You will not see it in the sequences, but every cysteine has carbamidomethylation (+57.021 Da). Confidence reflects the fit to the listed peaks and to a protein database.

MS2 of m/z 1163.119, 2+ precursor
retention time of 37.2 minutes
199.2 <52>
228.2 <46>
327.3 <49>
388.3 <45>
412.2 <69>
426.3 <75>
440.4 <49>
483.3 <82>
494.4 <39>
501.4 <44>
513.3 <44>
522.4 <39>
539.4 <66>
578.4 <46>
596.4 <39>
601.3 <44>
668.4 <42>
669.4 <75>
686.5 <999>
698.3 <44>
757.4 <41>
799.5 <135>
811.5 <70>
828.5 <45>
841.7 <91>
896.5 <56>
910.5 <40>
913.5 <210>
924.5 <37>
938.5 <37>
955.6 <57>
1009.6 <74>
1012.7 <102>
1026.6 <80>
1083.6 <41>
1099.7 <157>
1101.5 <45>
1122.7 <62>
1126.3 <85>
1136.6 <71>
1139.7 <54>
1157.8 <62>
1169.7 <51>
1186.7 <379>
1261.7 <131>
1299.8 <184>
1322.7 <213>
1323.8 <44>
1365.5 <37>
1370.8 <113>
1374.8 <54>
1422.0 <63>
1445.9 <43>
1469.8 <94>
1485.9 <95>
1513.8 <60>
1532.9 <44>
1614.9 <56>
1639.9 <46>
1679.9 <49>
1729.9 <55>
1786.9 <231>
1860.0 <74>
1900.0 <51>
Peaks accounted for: 388.3 (y4); 686.5 (y7); 799.5 (y8); 913.5 (y9); 1012.7 (y10); 1099.7 (y11); 1186.7 (y12); 1299.8 (y13); 1370.8 (y14); 1485.9 (y15); 1614.9 (y16); 1729.9 (y17); 1786.9 (y18); 1900.0 (y19); 199.2 (b2); 426.3 (b4); 539.4 (b5); 596.4 (b6); 955.6 (b9); 1026.6 (b10); 1139.7 (b11); 1639.9 (b16); 668.4 (y7-H2O); 669.4 (y7-NH3); 896.5 (y9-NH3); 1169.7 (y12-NH3); 522.4 (b5-NH3); 578.4 (b6-H2O); 938.5 (b9-NH3); 1009.6 (b10-NH3); 1122.7 (b11-NH3)
Rank 1: VVLNLGDEDAISSVNIPSNLAGK (almost certain)
Modifications: none; Backbone bonds with an ion: 15 of 22; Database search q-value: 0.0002; Neutral mass: 2324.223 Da; Order taken from the database: L3-N4, P17-N19, L20-K23

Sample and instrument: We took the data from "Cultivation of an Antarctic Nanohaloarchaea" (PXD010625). Enzyme: trypsin. Instrument: Orbitrap Fusion Lumos. Fragment m/z values are accurate only to about 0.5.